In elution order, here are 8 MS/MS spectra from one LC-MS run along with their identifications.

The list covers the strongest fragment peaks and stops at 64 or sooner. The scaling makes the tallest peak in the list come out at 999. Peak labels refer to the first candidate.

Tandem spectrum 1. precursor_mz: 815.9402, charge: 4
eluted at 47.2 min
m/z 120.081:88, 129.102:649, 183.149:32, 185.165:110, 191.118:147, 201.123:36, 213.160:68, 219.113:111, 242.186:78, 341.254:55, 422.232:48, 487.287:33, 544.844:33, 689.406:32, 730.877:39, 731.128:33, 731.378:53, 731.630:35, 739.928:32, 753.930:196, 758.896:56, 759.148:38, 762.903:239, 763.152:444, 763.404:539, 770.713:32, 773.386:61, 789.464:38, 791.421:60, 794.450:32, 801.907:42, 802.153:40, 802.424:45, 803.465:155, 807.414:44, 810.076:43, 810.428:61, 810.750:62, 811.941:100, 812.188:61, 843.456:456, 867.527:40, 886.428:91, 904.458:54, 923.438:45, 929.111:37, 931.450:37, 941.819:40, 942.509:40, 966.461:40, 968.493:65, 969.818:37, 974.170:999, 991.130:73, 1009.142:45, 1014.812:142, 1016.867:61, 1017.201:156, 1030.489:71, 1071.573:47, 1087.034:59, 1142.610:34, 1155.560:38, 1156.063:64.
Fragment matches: 974.170: y_25+++ | 763.404: b_20+++ | 763.152: y_26++++ iso1 | 762.903: y_26++++ | 1017.201: y_26+++ iso1 | 185.165: a_2+ | 1030.489: y_17++ | 213.160: b_2+ | 1156.063: y_19++ iso1 | 773.386: y_12++ | 1016.867: y_26+++ | 1087.034: y_18++ | 341.254: b_3+ | 731.378: y_25++++ iso2 | 941.819: y_24+++ | 966.461: y_16++ | 730.877: y_25++++ | 1155.560: y_19++ | 731.630: y_25++++ iso3 | 487.287: y_8++ | 544.844: b_10++ | 731.128: y_25++++ iso1 | 770.713: y_19+++
Rank 1: VLKPLSSLIHLQANSNPWEC(+57.02)NC(+57.02)KLLGLR
Confidence: 0.90
Could also be: n/a

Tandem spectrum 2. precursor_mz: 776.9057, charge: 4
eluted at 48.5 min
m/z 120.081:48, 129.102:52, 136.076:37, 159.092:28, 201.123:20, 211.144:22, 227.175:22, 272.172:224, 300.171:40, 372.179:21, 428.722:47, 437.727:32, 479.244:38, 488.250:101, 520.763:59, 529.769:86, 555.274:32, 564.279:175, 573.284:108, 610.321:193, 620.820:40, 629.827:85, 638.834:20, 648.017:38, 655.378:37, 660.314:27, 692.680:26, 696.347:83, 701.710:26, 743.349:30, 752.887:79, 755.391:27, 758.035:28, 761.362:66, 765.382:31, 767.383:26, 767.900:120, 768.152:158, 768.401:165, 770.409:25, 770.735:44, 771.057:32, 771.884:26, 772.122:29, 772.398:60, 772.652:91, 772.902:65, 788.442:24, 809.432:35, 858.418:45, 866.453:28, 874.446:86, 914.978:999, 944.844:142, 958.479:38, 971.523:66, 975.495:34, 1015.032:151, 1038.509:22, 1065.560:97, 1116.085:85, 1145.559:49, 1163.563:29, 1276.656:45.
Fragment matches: 914.978: y_15++ | 610.321: y_15+++ | 1015.032: y_17++ | 573.284: b_11-H2O++ | 488.250: b_9++ | 1065.560: y_18++ | 772.652: precursor-NH3++++ | 874.446: b_8+ | 529.769: b_10-H2O++ | 629.827: b_12-H2O++ | 1116.085: y_19++ | 696.347: y_11++ | 752.887: y_12++ | 761.362: b_7+ | 971.523: y_16++ | 772.902: precursor-NH3++++ iso1 | 772.398: precursor-H2O++++ | 1145.559: b_11-H2O+ | 120.081: Imm-F | 428.722: b_8-H2O++ | 1276.656: b_12+ | 479.244: b_9-H2O++ | 648.017: y_16+++ | 809.432: y_13++ | 975.495: b_9+ | 437.727: b_8++ | 743.349: b_7-H2O+ | 1163.563: b_11+ | 866.453: y_14++ | 660.314: b_6+ | 211.144: internal-LP | 227.175: internal-LL | 372.179: b_7-H2O++ | 201.123: internal-SL | 638.834: b_12++
Rank 1: SRPTSMTLTTSLPNLLSAERLQFC(+57.02)PQR
Confidence: 0.90
Could also be: n/a

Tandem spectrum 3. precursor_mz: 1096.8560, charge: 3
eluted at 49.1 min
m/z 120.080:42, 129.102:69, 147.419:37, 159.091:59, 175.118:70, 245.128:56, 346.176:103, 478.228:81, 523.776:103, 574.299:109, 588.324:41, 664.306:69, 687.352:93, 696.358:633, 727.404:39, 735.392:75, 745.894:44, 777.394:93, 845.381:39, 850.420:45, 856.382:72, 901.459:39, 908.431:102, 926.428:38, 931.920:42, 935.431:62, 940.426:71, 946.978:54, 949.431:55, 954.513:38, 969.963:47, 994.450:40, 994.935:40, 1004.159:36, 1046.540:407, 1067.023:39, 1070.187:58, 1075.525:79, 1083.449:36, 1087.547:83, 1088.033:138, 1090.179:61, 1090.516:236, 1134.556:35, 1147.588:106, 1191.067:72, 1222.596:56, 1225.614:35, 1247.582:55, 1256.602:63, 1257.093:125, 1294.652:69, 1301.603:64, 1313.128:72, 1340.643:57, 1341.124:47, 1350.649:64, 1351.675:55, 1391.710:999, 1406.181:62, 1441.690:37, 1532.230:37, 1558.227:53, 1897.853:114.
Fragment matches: 1391.710: y_11+ | 696.358: y_11++ | 1046.540: y_8+ | 1257.093: y_21++ iso1 | 1897.853: b_16+ | 574.299: y_9++ | 1147.588: y_9+ | 523.776: y_8++ | 346.176: internal-PFT | 908.431: b_7+ | 777.394: b_6+ | 687.352: y_11-H2O++ | 478.228: b_4+ | 735.392: y_5+ | 1191.067: y_20++ | 856.382: b_14++ | 1313.128: y_22++ | 940.426: b_16-H2O++ | 175.118: y_1+ | 664.306: b_5+ | 1294.652: y_10+ | 1350.649: b_11+ | 1256.602: y_21++ | 1406.181: y_23++ | 159.091: Imm-W | 1222.596: b_10+ | 245.128: internal-PF | 949.431: b_16++ | 1247.582: y_21-H2O++ | 969.963: y_16++ | 850.420: y_6+ | 745.894: y_12++ | 120.080: Imm-F | 588.324: y_4+ | 1441.690: y_24++ | 1004.159: y_25+++
Rank 1: YDKAWLMNSIQSNC(+57.02)SVPFTPVDFHYIR
Confidence: 0.99
Could also be: n/a

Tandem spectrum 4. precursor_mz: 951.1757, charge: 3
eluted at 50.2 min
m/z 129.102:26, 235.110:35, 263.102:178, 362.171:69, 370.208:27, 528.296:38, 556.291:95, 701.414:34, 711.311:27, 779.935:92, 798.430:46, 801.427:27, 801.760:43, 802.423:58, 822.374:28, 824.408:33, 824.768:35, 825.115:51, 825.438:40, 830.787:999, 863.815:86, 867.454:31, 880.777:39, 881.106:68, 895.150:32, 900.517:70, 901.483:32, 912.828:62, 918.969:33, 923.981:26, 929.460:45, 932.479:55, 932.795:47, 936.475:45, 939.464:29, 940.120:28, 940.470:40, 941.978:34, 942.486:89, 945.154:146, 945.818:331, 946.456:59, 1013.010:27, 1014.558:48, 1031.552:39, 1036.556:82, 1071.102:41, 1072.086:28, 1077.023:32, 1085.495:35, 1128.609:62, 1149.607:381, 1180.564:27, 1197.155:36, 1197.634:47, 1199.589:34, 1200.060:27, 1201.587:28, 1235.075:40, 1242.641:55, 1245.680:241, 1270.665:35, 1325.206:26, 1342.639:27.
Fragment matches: 830.787: y_24+++ | 1149.607: y_12+ | 1245.680: y_24++ | 263.102: b_2+ | 945.154: precursor-H2O+++ | 779.935: y_16++ | 900.517: y_18++ | 362.171: b_3+ | 912.828: y_26+++ | 1128.609: y_22++ | 802.423: b_14++ | 1014.558: y_20++ | 1071.102: y_21++ | 1031.552: b_18++ | 1197.155: y_23++ | 235.110: a_2+ | 824.408: b_7+ | 1180.564: b_10+ | 711.311: b_6+ | 129.102: y_1-H2O+
Rank 1: DFVPHDLEVQIPGRVFLVTGGNSGIGK
Confidence: 0.90
Could also be: n/a

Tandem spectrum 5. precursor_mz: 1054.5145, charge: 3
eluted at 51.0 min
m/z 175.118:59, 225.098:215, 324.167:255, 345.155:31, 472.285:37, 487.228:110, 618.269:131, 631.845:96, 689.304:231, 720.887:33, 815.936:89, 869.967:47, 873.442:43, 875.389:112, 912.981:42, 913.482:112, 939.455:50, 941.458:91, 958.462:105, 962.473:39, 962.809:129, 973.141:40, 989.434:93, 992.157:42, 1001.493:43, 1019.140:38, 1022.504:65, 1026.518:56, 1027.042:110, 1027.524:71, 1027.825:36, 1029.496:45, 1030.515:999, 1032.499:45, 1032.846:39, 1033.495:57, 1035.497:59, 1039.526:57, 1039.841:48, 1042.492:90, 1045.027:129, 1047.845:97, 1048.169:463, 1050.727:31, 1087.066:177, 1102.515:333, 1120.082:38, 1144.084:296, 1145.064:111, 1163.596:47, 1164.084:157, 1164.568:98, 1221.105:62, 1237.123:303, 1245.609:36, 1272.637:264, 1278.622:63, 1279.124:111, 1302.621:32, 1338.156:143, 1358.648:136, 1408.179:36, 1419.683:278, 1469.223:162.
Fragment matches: 1030.515: y_19++ | 1102.515: b_9+ | 1237.123: y_22++ | 1144.084: y_21++ | 1419.683: y_25++ | 1272.637: y_23++ | 324.167: b_3+ | 689.304: b_6+ | 225.098: b_2+ | 1087.066: y_20++ | 1469.223: y_26++ | 1338.156: y_24++ | 618.269: b_5+ | 875.389: b_7+ | 487.228: b_4+ | 631.845: y_11++ | 989.434: b_8+ | 815.936: y_15++ | 175.118: y_1+ | 472.285: y_8++ | 345.155: b_6++
Rank 1: SHVYMAWNIPMSNPGVDFGDVSERLALR
Confidence: 0.90
Could also be: n/a

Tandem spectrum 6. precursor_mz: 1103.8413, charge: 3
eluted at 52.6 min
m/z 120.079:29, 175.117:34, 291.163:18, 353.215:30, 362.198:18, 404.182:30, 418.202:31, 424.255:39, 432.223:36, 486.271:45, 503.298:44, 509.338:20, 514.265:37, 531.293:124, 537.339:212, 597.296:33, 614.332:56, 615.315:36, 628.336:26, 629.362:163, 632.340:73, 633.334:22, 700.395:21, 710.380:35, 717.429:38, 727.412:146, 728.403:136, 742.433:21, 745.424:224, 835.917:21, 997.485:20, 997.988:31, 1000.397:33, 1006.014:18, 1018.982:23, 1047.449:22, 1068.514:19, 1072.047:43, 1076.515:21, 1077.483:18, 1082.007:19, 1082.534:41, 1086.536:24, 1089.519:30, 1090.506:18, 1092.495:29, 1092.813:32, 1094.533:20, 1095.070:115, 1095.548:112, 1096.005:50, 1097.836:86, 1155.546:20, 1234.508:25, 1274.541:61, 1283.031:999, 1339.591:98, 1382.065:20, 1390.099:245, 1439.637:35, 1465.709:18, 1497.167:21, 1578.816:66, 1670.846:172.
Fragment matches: 1283.031: y_21++ | 1390.099: y_23++ | 745.424: b_7+ | 727.412: b_7-H2O+ | 728.403: b_7-NH3+ | 531.293: b_5+ | 1339.591: y_22++ | 1097.836: precursor-H2O+++ | 632.340: b_6+ | 1274.541: y_21-NH3++ | 614.332: b_6-H2O+ | 1082.534: b_19-H2O++ | 514.265: b_5-NH3+ | 432.223: b_4+ | 615.315: b_6-NH3+ | 1439.637: y_24++ | 175.117: y_1+ | 1000.397: y_8+ | 418.202: internal-GFNV | 404.182: y_3+ | 120.079: Imm-F | 1234.508: y_20++ | 1155.546: b_20++
Rank 1: LGFNVTLPPFMC(+57.02)NKQATDFQGNYFDNDR
Confidence: 0.90
Could also be: n/a

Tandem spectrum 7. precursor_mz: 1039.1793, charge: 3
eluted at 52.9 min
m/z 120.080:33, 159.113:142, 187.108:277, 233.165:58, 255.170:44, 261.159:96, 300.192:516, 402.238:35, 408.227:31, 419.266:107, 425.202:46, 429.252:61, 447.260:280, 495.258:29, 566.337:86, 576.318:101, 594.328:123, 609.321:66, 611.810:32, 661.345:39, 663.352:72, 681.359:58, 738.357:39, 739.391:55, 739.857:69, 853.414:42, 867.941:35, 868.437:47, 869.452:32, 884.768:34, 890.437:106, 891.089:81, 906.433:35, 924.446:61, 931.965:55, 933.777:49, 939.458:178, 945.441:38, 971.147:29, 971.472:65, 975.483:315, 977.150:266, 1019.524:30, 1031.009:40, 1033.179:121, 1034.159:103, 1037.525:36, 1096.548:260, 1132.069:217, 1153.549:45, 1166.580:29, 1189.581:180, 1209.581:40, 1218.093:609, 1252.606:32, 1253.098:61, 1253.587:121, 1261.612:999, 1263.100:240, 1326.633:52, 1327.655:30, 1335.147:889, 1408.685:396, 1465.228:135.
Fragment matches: 1261.612: y_23++ | 1335.147: y_24++ | 1218.093: y_22++ | 300.192: b_3+ | 1408.685: y_25++ | 975.483: y_17++ | 447.260: b_4+ | 187.108: b_2+ | 977.150: y_26+++ | 1096.548: y_19++ | 1132.069: y_20++ | 1189.581: y_21++ | 939.458: y_25+++ | 159.113: a_2+ | 1465.228: y_26++ | 594.328: b_5+ | 1033.179: precursor-H2O+++ | 1253.587: b_12+ | 419.266: a_4+ | 576.318: b_5-H2O+ | 261.159: internal-LF | 566.337: a_5+ | 663.352: b_6-H2O+ | 609.321: y_5+ | 429.252: b_4-H2O+ | 924.446: b_9+ | 1253.098: y_23-NH3++ | 233.165: internal-LF-CO | 681.359: b_6+ | 931.965: y_16++ | 739.391: y_13++ | 1326.633: y_24-NH3++ | 868.437: y_15++ iso1 | 425.202: y_3+ | 853.414: b_8+ | 1031.009: y_18-H2O++ | 1209.581: y_22-NH3++ | 661.345: y_11++ | 1037.525: b_10+ | 867.941: y_15++ | 906.433: b_9-H2O+ | 120.080: Imm-F | 611.810: y_10++ | 1252.606: y_23-H2O++ | 408.227: internal-LFF | 1019.524: b_10-H2O+ | 495.258: internal-LFFS | 1166.580: b_11+
Rank 1: SVLFFSGDALESQQEGVVREVNDAIYDK
Confidence: 0.99
Could also be: n/a

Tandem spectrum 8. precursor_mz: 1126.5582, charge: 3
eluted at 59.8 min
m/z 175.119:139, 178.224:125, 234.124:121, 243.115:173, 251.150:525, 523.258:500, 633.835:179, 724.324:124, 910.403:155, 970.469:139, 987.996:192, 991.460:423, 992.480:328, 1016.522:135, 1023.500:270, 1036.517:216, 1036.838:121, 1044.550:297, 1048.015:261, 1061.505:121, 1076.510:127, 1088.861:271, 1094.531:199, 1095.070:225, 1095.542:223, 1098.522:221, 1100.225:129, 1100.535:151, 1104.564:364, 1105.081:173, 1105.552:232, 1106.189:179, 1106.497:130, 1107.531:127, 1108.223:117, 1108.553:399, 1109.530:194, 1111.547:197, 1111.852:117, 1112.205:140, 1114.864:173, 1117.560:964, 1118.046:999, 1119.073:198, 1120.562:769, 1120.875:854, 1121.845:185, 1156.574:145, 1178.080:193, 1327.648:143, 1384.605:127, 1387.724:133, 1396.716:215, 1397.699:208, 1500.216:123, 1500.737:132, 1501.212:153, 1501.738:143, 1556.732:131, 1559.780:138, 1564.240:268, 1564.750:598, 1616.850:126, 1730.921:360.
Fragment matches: 1120.875: precursor-NH3+++ | 1120.562: precursor-H2O+++ | 1564.750: b_26-H2O++ | 251.150: b_2+ | 991.460: y_17++ | 1088.861: y_27+++ | 1023.500: b_8+ | 1564.240: y_26++ | 1048.015: y_18++ | 1396.716: b_11+ | 1178.080: b_20++ | 633.835: y_11++ | 910.403: b_7+ | 1501.212: b_25-NH3++ | 1327.648: y_22++ | 175.119: y_1+ | 970.469: b_15++ | 724.324: b_6+ | 1500.216: y_25++
Rank 1: IHQDETWILFLPMEWGDSGVYQC(+57.02)VIKGR
Confidence: 0.90
Could also be: n/a

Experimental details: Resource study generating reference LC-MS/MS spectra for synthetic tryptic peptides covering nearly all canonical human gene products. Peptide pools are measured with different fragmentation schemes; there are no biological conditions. Sample conditions: run type: standard. The experiment used HCD for fragmentation. Origin: chemical peptide synthesis.